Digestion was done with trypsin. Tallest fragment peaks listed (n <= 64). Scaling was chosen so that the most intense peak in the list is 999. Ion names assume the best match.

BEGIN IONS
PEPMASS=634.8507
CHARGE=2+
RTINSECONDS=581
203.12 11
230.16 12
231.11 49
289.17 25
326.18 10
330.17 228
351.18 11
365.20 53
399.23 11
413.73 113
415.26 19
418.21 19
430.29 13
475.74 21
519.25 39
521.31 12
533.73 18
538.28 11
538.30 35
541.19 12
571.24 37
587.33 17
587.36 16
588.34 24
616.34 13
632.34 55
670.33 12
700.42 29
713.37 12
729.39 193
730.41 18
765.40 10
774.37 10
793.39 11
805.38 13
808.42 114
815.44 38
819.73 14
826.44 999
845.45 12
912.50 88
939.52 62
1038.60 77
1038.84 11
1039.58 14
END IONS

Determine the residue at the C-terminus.
Arginine (R)

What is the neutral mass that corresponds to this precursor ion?
M = (m/z − 1.00728) × 2 = 1267.687 Da.

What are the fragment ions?
289.17 → y_2
330.17 → b_3
365.20 → y_6++
413.73 → y_7++
418.21 → y_3
519.25 → y_4
632.34 → y_5
729.39 → y_6
808.42 → y_7-H2O
826.44 → y_7
939.52 → y_8
1038.60 → y_9

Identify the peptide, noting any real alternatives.
TEVIPPLTENR - confident, 99%

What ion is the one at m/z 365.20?
What appears at m/z 365.20 is y_6++, namely the last 6 residues (PLTENR), charge 2+.